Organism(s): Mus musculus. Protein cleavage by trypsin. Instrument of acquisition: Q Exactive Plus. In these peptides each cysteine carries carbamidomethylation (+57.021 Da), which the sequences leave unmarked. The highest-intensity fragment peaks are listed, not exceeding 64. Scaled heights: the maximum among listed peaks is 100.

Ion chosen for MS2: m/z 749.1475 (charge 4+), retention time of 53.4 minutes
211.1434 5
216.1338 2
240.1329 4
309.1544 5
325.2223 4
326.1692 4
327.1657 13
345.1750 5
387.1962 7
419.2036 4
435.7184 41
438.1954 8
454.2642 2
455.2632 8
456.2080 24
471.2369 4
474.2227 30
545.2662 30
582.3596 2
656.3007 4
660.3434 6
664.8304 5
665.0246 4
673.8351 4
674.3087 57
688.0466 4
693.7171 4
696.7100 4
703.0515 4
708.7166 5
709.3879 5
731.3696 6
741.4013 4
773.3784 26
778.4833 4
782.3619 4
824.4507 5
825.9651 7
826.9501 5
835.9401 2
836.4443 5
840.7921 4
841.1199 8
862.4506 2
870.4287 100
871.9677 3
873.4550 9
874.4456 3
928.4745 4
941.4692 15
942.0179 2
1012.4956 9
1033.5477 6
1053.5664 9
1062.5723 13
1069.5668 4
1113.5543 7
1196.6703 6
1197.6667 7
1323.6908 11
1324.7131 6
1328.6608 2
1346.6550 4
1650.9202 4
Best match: ESKEPTQKPSPHPVKPLTAAPVEASPDR
Reliability: 99%
Close rivals: none in contention
Share of listed intensity explained: 81%
Bonds covered: 14 of 27
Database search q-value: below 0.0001
Precursor neutral mass: 2992.561 Da
Ion assignments:
  387.1962 y3
  545.2662 y5
  674.3087 y6
  773.3784 y7
  870.4287 y8
  435.7184 y8²⁺
  941.4692 y9
  471.2369 y9²⁺
  1012.4956 y10
  1113.5543 y11
  1323.6908 y13
  824.4507 y16²⁺
  1033.5477 y20²⁺
  345.1750 b3
  474.2227 b4
  928.4745 b8
  1346.6550 b12
  673.8351 b12²⁺
  835.9401 b15²⁺
  1062.5723 b20²⁺
  708.7166 b20³⁺
  840.7921 b24³⁺
  656.3007 y6-H2O
  327.1657 b3-H2O
  456.2080 b4-H2O
  782.3619 b7-H2O
  1328.6608 b12-H2O
  664.8304 b12-H2O²⁺
  826.9501 b15-H2O²⁺
  1053.5664 b20-H2O²⁺
  211.1434 int. PL
  216.1338 int. SK
  240.1329 int. AAP
  325.2223 int. PVK
  326.1692 int. PVE
  419.2036 int. PSPH
  454.2642 int. PLTAA
  455.2632 int. PTQK
  841.1199 b24³⁺ 13C